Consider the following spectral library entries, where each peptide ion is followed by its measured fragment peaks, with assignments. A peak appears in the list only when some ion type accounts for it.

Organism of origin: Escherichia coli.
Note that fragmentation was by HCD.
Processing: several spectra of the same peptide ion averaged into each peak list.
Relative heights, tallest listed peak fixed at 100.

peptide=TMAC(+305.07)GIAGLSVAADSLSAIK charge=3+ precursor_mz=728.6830
- 159.113 16 (internal SV-CO)
- 187.108 10 (internal SV)
- 205.101 18 (a2+)
- 233.095 11 (b2+)
- 258.108 3 (internal AAD)
- 260.197 7 (y2+)
- 304.132 3 (b3+)
- 331.234 8 (y3+)
- 345.141 2 (internal AADS)
- 359.192 3 (internal SLSA)
- 418.266 17 (y4+)
- 531.352 5 (y5+)
- 618.383 19 (y6+)
- 733.409 35 (y7+)
- 804.446 64 (y8+)
- 857.474 4 (y9-H2O+)
- 875.484 100 (y9+)
- 882.318 6 (b6+)
- 935.340 4 (b7-H2O+)
- 953.350 6 (b7+)
- 974.553 21 (y10+)
- 1010.372 11 (b8+)
- 1043.574 2 (y11-H2O+)
- 1061.587 27 (y11+)
- 1123.458 4 (b9+)
- 1192.478 11 (b10-H2O+)
- 1210.488 6 (b10+)
- 1231.690 5 (y13+)
- 1302.723 3 (y14+)
Estimated confidence: 0.99

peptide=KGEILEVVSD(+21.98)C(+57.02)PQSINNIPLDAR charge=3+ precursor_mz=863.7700
- 101.071 4 (immonium Q)
- 101.107 4 (a1+)
- 102.055 4 (immonium E)
- 112.087 4 (immonium R-NH3)
- 169.097 5 (b2-NH3+)
- 173.129 4 (internal SI-CO)
- 175.119 28 (y1+)
- 186.124 7 (b2+)
- 201.123 5 (internal SI)
- 229.130 4 (y2-NH3+)
- 246.156 100 (y2+)
- 297.156 9 (b3-H2O+)
- 298.139 7 (b3-NH3+)
- 315.167 18 (b3+)
- 326.172 5 (internal PLD)
- 361.183 4 (y3+)
- 400.256 21 (a4+)
- 410.242 4 (b4-H2O+)
- 428.251 13 (b4+)
- 513.340 8 (a5+)
- 541.336 4 (b5+)
- 554.294 5 (y5-NH3+)
- 571.320 22 (y5+)
- 670.379 4 (b6+)
- 684.406 4 (y6+)
- 769.451 4 (b7+)
- 798.447 10 (y7+)
- 861.402 5 (y15++)
- 910.932 8 (y16++)
- 912.492 6 (y8+)
- 913.481 6 (y8+ M+1)
- 960.468 10 (y17++)
- 1016.484 4 (y18-NH3++)
- 1024.989 13 (y18++)
- 1081.533 14 (y19++)
- 1138.075 5 (y20++)
- 1222.594 3 (y22-NH3++)
- 1231.110 9 (y22++)
- 1497.762 4 (y13+)
Estimated confidence: 0.99